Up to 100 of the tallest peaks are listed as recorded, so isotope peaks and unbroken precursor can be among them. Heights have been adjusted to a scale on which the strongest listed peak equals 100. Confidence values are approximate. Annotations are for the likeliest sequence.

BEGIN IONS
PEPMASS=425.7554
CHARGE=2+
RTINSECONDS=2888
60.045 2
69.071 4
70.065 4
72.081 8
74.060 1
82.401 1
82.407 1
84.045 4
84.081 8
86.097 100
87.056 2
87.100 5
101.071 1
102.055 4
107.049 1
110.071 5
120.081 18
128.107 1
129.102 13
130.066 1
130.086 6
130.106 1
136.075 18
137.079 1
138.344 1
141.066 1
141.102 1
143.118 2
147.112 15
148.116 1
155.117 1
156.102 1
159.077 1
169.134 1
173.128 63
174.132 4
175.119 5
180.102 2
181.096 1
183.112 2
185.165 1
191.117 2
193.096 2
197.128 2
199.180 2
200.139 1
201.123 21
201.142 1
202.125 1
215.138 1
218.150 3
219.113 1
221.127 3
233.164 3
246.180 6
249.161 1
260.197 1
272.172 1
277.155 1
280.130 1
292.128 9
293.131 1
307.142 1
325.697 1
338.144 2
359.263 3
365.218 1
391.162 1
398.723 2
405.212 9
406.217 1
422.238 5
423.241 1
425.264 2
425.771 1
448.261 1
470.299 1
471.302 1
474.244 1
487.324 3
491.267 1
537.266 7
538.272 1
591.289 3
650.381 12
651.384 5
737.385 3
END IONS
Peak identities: y1 +K at 147.112, y2 +V at 246.180, y3 +L at 359.263, y4 +Q at 487.324, y5 +Y at 650.381, y5^2 at 325.697, b2 +SL at 201.123, y1-H2O at 129.102, y1-NH3 at 130.086, y4-NH3 at 470.299, b2-H2O at 183.112, a1 at 60.045, a2 at 173.128, internal LY-CO at 249.161, internal LY at 277.155, internal YQ at 292.128, internal LYQ at 405.212, V immonium at 72.081, Q-NH3 immonium at 84.045, K-NH3 immonium at 84.081, L/I immonium at 86.097, Q immonium at 101.071, Y immonium at 136.075, L/I immonium isotope at 87.100, y1-H2O isotope at 130.106, Y immonium isotope at 137.079, y1 isotope at 148.116, a2 isotope at 174.132, b2 isotope at 202.125, internal YQ isotope at 293.131, internal LYQ isotope at 406.217, y5 isotope at 651.384
Putative peptide: SLYQLVK
Confidence: very strong
Error: +0.3 ppm
Backbone bonds with an ion: 5 of 6
From protein: Probable arginine--tRNA ligase, cytoplasmic (A0A7M7IXC8)
Location: 29-35
Species: Nasonia vitripennis
Order taken from the database: S1-L2

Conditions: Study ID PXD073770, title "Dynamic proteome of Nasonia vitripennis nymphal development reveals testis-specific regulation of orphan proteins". Origin (species): Nasonia vitripennis. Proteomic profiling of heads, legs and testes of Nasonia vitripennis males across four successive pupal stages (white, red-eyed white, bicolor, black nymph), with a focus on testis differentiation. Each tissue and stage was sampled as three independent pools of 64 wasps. Proteins were cut into peptides with trypsin. Spectrometer: Q Exactive HF.